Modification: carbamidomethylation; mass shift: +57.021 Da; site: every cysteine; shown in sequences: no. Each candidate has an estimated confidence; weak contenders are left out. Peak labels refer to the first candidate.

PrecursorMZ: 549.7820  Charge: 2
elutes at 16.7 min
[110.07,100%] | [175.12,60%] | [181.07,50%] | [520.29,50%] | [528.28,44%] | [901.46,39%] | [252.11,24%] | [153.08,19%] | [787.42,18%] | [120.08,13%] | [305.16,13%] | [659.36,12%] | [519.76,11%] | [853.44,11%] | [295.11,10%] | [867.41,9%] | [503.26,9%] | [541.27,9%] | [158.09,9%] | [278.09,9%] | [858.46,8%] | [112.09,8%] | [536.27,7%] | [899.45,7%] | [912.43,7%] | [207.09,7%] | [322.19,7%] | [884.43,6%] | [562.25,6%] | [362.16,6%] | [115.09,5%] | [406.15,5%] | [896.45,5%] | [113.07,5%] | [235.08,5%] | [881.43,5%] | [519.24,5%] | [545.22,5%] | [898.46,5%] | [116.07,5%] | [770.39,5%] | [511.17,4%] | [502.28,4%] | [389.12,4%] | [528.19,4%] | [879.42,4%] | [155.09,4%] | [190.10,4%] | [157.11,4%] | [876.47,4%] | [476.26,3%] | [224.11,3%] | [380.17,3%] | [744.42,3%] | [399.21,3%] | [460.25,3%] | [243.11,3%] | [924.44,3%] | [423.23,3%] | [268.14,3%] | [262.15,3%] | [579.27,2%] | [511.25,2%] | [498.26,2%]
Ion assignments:
110.07 → imm(H)
112.09 → imm(R-NH3)
120.08 → imm(F)
153.08 → a1
157.11 → y1-H2O
158.09 → y1-NH3
175.12 → y1
181.07 → b1
243.11 → internal NQ
278.09 → b2-NH3
295.11 → b2
305.16 → y2-NH3
322.19 → y2
399.21 → internal NQR
406.15 → b3-NH3
423.23 → y3
502.28 → y4-H2O
503.26 → y4-NH3
520.29 → y4
541.27 → precursor-NH3²⁺
562.25 → b4-NH3
579.27 → b4
659.36 → y5-NH3
787.42 → y6-NH3
896.45 → a7
901.46 → y7-NH3
924.44 → b7
Suggested sequence: (+43.01)-HNQRPTFR, confident, 99%
Mods: carbamylation on the N-terminus | Molecular formula: C46H71N19O13 | Monoisotopic mass: 1097.5479 Da | Matched intensity: 66% | Bonds covered: 6 of 7 | Order not fixed by the main ion series: Q3-R4

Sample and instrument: The sample was sourced from Homo sapiens. Sample details: clinical group: histologically normal; time: adult; material: platelets; extract: basic reversed-phase peptide fractionation; method: basic reversed-phase fractionation, LTQ Orbitrap Velos; fraction: 13. The proteins underwent trypsin digestion. Fragmentation was done with HCD.